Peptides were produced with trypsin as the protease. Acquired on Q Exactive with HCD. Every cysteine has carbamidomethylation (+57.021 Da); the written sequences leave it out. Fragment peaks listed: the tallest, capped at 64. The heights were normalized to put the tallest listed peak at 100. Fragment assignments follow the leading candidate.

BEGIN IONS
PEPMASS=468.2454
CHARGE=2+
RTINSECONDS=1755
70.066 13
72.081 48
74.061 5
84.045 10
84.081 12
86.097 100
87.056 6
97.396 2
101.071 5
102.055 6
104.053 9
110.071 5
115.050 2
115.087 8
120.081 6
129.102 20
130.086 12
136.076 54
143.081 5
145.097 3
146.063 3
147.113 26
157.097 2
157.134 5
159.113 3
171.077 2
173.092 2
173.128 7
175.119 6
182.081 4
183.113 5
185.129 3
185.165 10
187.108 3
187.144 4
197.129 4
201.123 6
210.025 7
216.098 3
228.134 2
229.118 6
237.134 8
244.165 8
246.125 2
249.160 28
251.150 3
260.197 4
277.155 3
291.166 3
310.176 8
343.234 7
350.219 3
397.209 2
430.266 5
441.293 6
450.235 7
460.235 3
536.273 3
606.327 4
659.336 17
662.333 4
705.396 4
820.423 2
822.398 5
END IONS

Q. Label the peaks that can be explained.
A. 147.113 = y1+ | 343.234 = y3+ | 430.266 = y4+ | 659.336 = y6+ | 822.398 = y7+ | 277.155 = b2+ | 129.102 = y1-H2O+ | 130.086 = y1-NH3+ | 249.160 = a2+ | 197.129 = internal-PV | 70.066 = Imm-P | 72.081 = Imm-V | 84.081 = Imm-K-NH3 | 86.097 = Imm-L/I | 87.056 = Imm-N | 136.076 = Imm-Y

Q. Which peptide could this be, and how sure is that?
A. {"LYNDSPVK": "very likely"}